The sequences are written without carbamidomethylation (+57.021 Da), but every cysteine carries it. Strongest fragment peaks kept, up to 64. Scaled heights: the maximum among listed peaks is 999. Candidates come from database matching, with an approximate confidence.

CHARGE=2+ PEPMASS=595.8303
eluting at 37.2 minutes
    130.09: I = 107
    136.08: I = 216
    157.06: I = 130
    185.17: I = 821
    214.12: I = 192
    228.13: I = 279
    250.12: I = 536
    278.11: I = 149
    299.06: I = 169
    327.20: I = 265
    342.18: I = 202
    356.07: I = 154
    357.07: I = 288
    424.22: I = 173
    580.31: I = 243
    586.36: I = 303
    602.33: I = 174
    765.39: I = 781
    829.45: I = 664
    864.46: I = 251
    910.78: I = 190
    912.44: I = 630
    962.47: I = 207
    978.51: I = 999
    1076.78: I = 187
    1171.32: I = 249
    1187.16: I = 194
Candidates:
* VINVNAK(fo)NYK (prob. 90%)
Modified residues: formylation on K7 | Formula: C53H87N15O16 | Precursor mass error: +0.4 ppm | Intensity explained: 60% | Protein: Calsequestrin-1 (Casq1, O09165)
Ions assigned: 130.09 = y1-NH3 | 136.08 = Y immonium | 185.17 = a2 | 214.12 = internal NV | 228.13 = internal IN | 250.12 = internal NY-CO | 278.11 = internal NY | 327.20 = b3 | 342.18 = internal NAK(fo) | 424.22 = y3 | 580.31 = y4 | 765.39 = y6 | 864.46 = y7 | 978.51 = y8

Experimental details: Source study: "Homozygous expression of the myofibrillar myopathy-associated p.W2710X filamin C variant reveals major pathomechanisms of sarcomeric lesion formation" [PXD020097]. Sample from Mus musculus. Sample details: material: soleus muscle fiber sarcoplasm, laser-microdissected; extract: tryptic digest. Protease for the digest: trypsin. Spectrometer: Q Exactive.